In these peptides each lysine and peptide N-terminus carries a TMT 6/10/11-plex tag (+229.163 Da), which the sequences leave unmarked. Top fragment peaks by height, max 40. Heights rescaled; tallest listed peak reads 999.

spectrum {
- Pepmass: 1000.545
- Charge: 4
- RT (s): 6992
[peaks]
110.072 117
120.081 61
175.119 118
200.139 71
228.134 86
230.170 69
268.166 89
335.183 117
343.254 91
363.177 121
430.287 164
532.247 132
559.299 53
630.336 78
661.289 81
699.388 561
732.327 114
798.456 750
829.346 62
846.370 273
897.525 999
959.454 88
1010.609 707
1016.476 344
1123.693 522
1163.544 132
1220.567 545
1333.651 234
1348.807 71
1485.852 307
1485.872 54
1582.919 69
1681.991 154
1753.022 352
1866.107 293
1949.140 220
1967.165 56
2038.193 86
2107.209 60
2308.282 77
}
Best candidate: LSPGDVVIIPAGHPVAITASSNLNLLGFGINAENNER (0.99)
PTMs: only the fixed ones | Molecular formula: C174[13C]4H289N48[15N]O55 | Calculated monoisotopic mass: 3998.1428 Da | Matched intensity: 94% | Cleavages seen: 25 of 36 | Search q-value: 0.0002 | Protein match: Convicilin (cvc, Q9M3X6) | Residues: 508-544 | Measured neutral mass: 3998.151 Da | Residues the ladder does not order: P3-D5, P10-G12, S20-L25, N34-E36
Marked peaks: b7 = 897.525 | b6 = 798.456 | b8 = 1010.609 | b5 = 699.388 | y11 = 1220.567 | b9 = 1123.693 | b16 = 1753.022 | y9 = 1016.476 | b17 = 1866.107 | y7 = 846.370 | y12 = 1333.651 | b18-H2O = 1949.140 | b2 = 430.287 | b15 = 1681.991 | y4 = 532.247 | y10 = 1163.544 | internal PAGH = 363.177 | y1 = 175.119 | immonium H = 110.072 | y6 = 732.327 | b1 = 343.254 | internal PVA = 268.166 | y8 = 959.454 | b19 = 2038.193 | internal NL = 228.134 | y5 = 661.289 | b22-H2O = 2308.282 | internal NL-CO = 200.139 | b12 = 1348.807 | b14 = 1582.919 | whole tag = 230.170 | y7-NH3 = 829.346 | immonium F = 120.081 | b20-H2O = 2107.209 | b18 = 1967.165 | b13 = 1485.872 | internal PAGHPV = 559.299

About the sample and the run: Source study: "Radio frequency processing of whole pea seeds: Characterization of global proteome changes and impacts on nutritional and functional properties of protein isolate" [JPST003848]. Organism: Lathyrus oleraceus subsp. oleraceus. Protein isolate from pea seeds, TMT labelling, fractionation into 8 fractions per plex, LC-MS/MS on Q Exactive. Conditions of this sample: material: seed protein isolate. The sample was digested using trypsin. Acquisition instrument: Q Exactive.